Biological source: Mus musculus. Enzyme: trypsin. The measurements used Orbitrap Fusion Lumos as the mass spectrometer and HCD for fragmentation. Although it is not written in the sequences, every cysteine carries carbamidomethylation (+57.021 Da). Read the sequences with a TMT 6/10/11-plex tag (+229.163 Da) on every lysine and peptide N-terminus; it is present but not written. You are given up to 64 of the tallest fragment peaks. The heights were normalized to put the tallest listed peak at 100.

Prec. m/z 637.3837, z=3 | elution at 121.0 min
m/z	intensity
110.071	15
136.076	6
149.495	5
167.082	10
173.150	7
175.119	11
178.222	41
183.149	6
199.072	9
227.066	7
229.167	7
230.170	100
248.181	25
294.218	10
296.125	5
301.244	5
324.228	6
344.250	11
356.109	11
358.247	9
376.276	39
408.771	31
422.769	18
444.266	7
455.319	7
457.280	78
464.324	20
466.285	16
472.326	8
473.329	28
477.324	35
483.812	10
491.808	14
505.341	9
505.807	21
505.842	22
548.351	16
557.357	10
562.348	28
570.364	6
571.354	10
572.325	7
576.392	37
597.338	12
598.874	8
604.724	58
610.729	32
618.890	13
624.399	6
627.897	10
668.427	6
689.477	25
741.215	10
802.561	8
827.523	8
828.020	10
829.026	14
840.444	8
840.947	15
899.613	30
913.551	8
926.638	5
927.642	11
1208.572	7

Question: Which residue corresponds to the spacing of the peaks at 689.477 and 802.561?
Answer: Gap of 113.084 observed, consistent with residue mass 113.084 for leucine or isoleucine (L/I).

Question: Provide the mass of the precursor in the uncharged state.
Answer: Computed: 1909.129 Da. Method: (m/z − 1.00728) × 3.

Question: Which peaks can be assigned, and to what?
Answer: 230.170 -> tag ion, 294.218 -> b1++, 324.228 -> int. PLL, 358.247 -> b2++, 376.276 -> y1, 422.769 -> b3++, 457.280 -> b4-H3PO4++, 477.324 -> y2, 505.807 -> b5-H3PO4++, 562.348 -> b6-H3PO4++, 576.392 -> y3, 604.724 -> prec-H3PO4+++, 618.890 -> b7-H3PO4++, 668.427 -> b8-H3PO4++, 689.477 -> y4, 802.561 -> y5, 899.613 -> y6, 913.551 -> b4-H3PO4

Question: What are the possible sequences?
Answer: KQES[Phospho]PLLVTK
Conf.: 0.99

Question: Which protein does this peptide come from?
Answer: Run domain Beclin-1-interacting and cysteine-rich domain-containing protein (Rubcn, Q80U62), residues 195 to 204.